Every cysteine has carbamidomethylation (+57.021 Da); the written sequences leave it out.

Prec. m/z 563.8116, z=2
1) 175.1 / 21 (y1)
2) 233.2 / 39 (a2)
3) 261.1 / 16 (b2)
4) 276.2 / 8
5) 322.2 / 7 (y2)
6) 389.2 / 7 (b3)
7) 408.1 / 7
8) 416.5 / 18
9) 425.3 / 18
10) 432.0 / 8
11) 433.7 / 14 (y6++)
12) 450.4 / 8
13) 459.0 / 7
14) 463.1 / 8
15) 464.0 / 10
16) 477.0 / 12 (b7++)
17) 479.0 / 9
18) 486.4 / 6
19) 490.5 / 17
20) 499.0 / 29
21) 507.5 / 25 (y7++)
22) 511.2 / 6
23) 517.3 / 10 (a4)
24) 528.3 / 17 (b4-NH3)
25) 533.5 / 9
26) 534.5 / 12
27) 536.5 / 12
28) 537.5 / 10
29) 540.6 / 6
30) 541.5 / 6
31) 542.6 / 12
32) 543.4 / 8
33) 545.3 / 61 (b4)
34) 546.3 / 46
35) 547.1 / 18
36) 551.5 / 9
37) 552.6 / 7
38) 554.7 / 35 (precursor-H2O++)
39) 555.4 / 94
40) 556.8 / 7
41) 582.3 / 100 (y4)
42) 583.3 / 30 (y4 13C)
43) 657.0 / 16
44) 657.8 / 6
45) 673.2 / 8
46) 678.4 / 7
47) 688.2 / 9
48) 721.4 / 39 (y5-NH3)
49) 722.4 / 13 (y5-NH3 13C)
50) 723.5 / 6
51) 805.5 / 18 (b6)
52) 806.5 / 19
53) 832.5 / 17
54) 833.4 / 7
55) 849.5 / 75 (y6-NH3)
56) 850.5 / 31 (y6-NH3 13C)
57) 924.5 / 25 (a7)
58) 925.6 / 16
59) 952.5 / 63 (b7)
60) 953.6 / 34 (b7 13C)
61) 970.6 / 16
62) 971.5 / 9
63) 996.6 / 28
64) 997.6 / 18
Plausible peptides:
* IFQRPYFR | 80%
* LFQRPYFR | 20%
These differ only by I and L, which have the same mass.
Precursor neutral mass: 1125.609 Da

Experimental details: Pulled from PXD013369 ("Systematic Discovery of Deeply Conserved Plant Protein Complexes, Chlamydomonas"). organism=Chlamydomonas reinhardtii. Enzyme: trypsin. MS2 resolution: low (0.5 m/z tolerance).